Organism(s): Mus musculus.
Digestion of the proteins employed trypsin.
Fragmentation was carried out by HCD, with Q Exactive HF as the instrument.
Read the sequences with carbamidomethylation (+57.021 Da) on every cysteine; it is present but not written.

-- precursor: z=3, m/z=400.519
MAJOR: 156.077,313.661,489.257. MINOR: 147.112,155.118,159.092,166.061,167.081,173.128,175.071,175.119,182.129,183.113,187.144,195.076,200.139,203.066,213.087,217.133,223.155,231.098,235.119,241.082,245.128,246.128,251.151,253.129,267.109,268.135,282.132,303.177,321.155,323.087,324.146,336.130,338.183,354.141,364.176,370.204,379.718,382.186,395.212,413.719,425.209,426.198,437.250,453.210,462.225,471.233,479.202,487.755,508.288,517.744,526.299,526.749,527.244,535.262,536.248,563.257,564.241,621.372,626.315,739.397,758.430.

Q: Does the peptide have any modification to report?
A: The answer is no.

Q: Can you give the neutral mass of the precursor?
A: 1198.535 Da, found by subtracting 1.00728 from the m/z and multiplying the difference by 3.

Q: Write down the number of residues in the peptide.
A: The peptide is 9 residues long.

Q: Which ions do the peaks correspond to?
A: {"y1": 175.119, "y2": 303.177, "y3": 489.257, "y4": 626.315, "y4++": 313.661, "y5": 739.397, "y5++": 370.204, "y6++": 413.719, "y7++": 471.233, "y7-H2O++": 462.225, "y8-H2O++": 526.749, "y8-NH3++": 527.244, "b2-H2O": 241.082, "a2": 231.098, "int. SLH": 338.183, "int. DSLH": 453.210, "imm(W)": 159.092}

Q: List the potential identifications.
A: EEDSLHWQR (0.99)